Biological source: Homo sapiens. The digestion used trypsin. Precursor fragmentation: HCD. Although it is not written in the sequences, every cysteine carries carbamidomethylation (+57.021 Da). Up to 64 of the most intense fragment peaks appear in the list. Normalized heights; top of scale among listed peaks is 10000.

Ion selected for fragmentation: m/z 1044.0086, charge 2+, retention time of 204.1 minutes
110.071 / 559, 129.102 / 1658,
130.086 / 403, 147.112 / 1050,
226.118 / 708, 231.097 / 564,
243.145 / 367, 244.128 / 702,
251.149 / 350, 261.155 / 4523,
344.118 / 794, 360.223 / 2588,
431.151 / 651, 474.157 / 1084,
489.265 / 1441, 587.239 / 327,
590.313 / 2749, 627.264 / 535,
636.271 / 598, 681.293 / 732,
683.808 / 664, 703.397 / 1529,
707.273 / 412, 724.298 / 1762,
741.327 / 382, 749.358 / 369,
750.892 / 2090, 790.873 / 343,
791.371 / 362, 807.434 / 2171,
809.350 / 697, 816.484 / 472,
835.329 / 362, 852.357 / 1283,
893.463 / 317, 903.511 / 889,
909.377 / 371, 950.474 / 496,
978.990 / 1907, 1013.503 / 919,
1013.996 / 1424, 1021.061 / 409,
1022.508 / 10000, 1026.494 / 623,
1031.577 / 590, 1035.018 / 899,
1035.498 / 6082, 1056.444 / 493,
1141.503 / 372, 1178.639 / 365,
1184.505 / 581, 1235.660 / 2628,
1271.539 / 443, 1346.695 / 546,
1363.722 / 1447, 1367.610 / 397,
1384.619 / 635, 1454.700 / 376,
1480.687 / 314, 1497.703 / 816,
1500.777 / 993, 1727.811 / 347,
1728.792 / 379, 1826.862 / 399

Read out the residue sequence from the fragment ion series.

Given a precursor m/z of 1044.0086 and a charge of 2+, the neutral mass equals 2086.003 Da.

y series, read from the C-terminus, beginning at water plus a proton (19.018):
y1 147.112: +128.094 = K
y2 261.155: +114.043 = N
y3 360.223: +99.068 = V
y4 489.265: +129.042 = E
y5 590.313: +101.048 = T
y6 703.397: +113.084 = L/I
y7 816.484: +113.087 = L/I
y8 903.511: +87.027 = S
y9 1031.577: +128.066 = Q
y10 1178.639: +147.062 = F
y11 1235.660: +57.021 = G
y12 1363.722: +128.062 = Q
y13 1500.777: +137.055 = H
Intact peptide (MH+) less the final y ion: 586.23 = an unread stretch

The b ions, taken from the N-terminus, build up from a proton (1.007):
b(n) 474.157: +473.150 = an unread stretch
b(n) 587.239: +113.082 = L/I
b(n) 724.298: +137.059 = H
b(n) 852.357: +128.059 = Q
b(n) 909.377: +57.020 = G
b(n) 1056.444: +147.067 = F
b(n) 1184.505: +128.061 = Q
b(n) 1271.539: +87.034 = S
b(n) 1384.619: +113.080 = L/I
b(n) 1497.703: +113.084 = L/I
b(n) 1826.862: +329.159 = an unread stretch
Delta mass, final b ion to full peptide (MH+ minus water): 242.14 = a gap that fits E + L/I, or K + N (order open)

The steps fix [473.150 Da]LHQGFQSLLTEVNK, where a mass stands for residues that they leave open. L = Leu or Ile.

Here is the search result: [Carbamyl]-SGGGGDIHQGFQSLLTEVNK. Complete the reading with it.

473.150: [Carbamyl]-SGGGGD, 473.151 by calculation
The peptide's calculated mass is 2086.008 Da.

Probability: 0.99
Ions assigned:
* 1035.498 = parent-NH3++
* 261.155 = y_2+
* 590.313 = y_5+
* 1235.660 = y_11+
* 360.223 = y_3+
* 807.434 = y_14++
* 750.892 = y_13++
* 978.990 = y_19++
* 724.298 = b_8+
* 129.102 = y_1-H2O+
* 703.397 = y_6+
* 1363.722 = y_12+
* 489.265 = y_4+
* 852.357 = b_9+
* 474.157 = b_6+
* 147.112 = y_1+
* 1500.777 = y_13+
* 903.511 = y_8+
* 1497.703 = b_15+
* 244.128 = y_2-NH3+
* 683.808 = b_14-H2O++
* 1384.619 = b_14+
* 636.271 = b_13++
* 1031.577 = y_9+
* 1184.505 = b_12+
* 231.097 = int(TE)
* 110.071 = imm(H)
* 1346.695 = y_12-NH3+
* 627.264 = b_13-H2O++
* 950.474 = y_18++
* 1056.444 = b_11+
* 816.484 = y_7+
* 1271.539 = b_13+
* 130.086 = y_1-NH3+
* 1826.862 = b_18+
* 909.377 = b_10+
* 749.358 = b_15++
* 243.145 = y_2-H2O+
* 1178.639 = y_10+
* 835.329 = b_9-NH3+
* 791.371 = b_16-NH3++
* 251.149 = int(IH)
* 790.873 = b_16-H2O++
* 587.239 = b_7+
* 893.463 = y_16++
* 1480.687 = b_15-NH3+